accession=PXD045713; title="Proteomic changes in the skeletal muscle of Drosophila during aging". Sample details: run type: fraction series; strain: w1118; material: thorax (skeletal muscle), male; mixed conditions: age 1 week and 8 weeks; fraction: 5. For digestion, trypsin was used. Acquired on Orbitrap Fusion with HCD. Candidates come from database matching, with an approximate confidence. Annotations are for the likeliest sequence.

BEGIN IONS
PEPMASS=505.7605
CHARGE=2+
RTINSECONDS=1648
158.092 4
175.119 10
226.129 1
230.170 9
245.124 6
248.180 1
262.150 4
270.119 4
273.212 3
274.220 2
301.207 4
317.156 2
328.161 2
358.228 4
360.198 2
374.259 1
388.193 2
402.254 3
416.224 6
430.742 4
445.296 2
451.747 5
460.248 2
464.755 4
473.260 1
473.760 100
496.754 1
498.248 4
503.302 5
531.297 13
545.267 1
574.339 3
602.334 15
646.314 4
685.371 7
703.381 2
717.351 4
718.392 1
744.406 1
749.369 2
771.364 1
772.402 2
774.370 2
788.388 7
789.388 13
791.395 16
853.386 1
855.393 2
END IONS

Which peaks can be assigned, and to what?
175.12 (y1), 262.15 (y2), 301.21 (b1), 402.25 (b2), 531.30 (b3), 602.33 (b4), 749.37 (b5), 158.09 (y1-NH3), 245.12 (y2-NH3), 416.22 (y4-CH4SO), 545.27 (y5-CH4SO), 646.31 (y6-CH4SO), 685.37 (b5-CH4SO), 772.40 (b6-CH4SO), 273.21 (a1), 374.26 (a2), 503.30 (a3), 574.34 (a4), 473.76 (precursor-CH4SO^2), 496.75 (precursor-H2O^2), 230.17 (tag ion)

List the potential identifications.
(tmt)-ATEAM(ox)SR (prob. 0.99)

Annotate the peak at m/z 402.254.
Assignment for m/z 402.254: b2, i.e. the first 2 residues (AT), charge 1+.

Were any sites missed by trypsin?
Count: 0.

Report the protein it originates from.
Junctophilin (jp, Q966S5), residues 982 to 988.